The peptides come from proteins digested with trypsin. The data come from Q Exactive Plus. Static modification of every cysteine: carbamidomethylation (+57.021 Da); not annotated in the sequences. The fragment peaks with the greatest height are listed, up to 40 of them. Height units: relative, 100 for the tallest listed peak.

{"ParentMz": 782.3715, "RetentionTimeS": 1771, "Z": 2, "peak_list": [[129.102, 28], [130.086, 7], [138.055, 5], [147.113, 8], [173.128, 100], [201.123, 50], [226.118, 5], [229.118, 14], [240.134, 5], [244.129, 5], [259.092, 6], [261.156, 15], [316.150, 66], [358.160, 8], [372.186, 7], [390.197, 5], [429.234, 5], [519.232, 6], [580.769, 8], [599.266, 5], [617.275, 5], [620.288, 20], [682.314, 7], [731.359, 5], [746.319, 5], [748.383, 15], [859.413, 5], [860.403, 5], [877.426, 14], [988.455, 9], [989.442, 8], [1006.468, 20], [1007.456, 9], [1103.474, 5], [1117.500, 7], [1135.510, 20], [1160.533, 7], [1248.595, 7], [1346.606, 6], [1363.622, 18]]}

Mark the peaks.
147.113 y1 +K, 261.156 y2 +N, 390.197 y3 +E, 620.288 y5 +TE, 748.383 y6 +K, 877.426 y7 +E, 1006.468 y8 +E, 1135.510 y9 +E, 1248.595 y10 +L, 1363.622 y11 +D, 682.314 y11^2, 201.123 b2 +SI, 316.150 b3 +D, 429.234 b4 +L, 129.102 y1-H2O, 130.086 y1-NH3, 244.129 y2-NH3, 372.186 y3-H2O, 731.359 y6-NH3, 859.413 y7-H2O, 860.403 y7-NH3, 988.455 y8-H2O, 989.442 y8-NH3, 1117.500 y9-H2O, 1346.606 y11-NH3, 173.128 a2, 229.118 int. ID, 259.092 int. EE, 358.160 int. DLE

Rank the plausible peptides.
  SIDLEEEKTEENK | firm